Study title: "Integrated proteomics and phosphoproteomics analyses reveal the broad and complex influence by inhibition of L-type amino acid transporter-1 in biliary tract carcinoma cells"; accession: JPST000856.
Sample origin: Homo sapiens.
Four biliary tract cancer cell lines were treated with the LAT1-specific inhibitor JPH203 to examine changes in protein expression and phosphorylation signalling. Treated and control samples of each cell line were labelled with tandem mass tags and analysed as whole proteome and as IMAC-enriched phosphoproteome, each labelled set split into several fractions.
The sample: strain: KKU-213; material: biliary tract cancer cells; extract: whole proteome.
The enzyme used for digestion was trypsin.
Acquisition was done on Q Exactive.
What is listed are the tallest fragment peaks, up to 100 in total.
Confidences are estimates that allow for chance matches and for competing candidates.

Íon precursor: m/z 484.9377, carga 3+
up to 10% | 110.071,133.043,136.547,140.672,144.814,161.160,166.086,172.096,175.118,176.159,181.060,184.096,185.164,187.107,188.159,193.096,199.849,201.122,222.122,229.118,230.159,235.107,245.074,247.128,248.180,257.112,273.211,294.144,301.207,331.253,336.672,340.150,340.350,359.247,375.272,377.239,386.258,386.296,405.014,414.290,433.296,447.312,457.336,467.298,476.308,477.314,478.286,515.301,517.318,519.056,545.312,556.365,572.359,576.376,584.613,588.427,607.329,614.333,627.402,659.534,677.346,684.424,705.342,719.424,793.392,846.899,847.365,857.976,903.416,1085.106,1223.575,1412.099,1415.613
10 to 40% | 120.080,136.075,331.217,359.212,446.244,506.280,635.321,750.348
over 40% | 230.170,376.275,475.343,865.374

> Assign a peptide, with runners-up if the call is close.
[TMT6plex]-EFEDDLVK[TMT6plex]
Match confidence: 99%
Alternative assignments: none found

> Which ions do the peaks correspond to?
376.275 is y1, 475.343 is y2, 588.427 is y3, 359.212 is b1, 506.280 is b2, 635.321 is b3, 750.348 is b4, 865.374 is b5, 359.247 is y1-NH3, 847.365 is b5-H2O, 331.217 is a1, 478.286 is a2, 607.329 is a3, 201.122 is internal DL-CO, 229.118 is internal DL, 245.074 is internal ED, 120.080 is F immonium, 230.170 is tag ion